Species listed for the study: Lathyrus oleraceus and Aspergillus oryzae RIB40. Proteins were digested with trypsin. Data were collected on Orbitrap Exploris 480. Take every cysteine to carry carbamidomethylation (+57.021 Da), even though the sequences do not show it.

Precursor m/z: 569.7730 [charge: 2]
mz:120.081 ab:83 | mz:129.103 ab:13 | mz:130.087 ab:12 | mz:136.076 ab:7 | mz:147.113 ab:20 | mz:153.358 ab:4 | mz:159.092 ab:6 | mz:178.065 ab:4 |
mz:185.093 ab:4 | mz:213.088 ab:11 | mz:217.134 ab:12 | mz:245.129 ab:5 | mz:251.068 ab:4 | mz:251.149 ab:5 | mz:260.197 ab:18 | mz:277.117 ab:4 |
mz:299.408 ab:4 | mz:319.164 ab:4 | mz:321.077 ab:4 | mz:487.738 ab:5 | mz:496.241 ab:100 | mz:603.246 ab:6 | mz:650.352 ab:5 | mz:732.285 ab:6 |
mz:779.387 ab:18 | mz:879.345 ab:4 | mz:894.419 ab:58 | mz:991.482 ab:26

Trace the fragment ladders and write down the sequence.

From precursor m/z 569.7730 and charge 2+, the neutral mass comes to 1137.531 Da.

y series (read from the C-terminus; start 19.018, water plus a proton):
y1 147.113: +128.095 = K
y2 260.197: +113.084 = L/I
y ion 650.352: +390.155 = an open gap
y ion 779.387: +129.035 = E
y ion 894.419: +115.032 = D
y ion 991.482: +97.063 = P
From: last y ion; to: whole peptide (MH+); difference: 147.06 = F

Reading the b ions from the N-terminus, with a proton (1.007) as the start:
b2 245.129: +244.122 = a gap that may be F + P, or L/I + M (this step gives no order)
b ion 603.246: +358.117 = an open gap
b ion 879.345: +276.099 = a gap that may be E + F (this step gives no order)
Subtract the last b ion from the whole peptide (MH+, less water): 241.18 = a gap that may be K + L/I (this step gives no order)

Joining the ladders at b 603.246 and y 650.352: 114.05 = N

Combined: FPDEN<gap 276.099>LK. These steps give only the mass of each gap. L stands for leucine or isoleucine, which have the same mass.

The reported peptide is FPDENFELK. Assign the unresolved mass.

276.099 Da is FE, whose residues add up to 276.111.
Total: 1137.534 Da calculated, 1137.531 Da from the precursor.

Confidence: 0.99
Peaks accounted for: 496.24 -> y8²⁺, 120.08 -> imm. F, 894.42 -> y7, 991.48 -> y8, 147.11 -> y1, 260.20 -> y2, 779.39 -> y6, 129.10 -> y1-H2O, 130.09 -> y1-NH3, 217.13 -> a2, 213.09 -> int PD, 732.29 -> int PDENFE, 603.25 -> b5, 650.35 -> y5, 245.13 -> b2, 879.35 -> b7, 185.09 -> int PD-CO, 277.12 -> int FE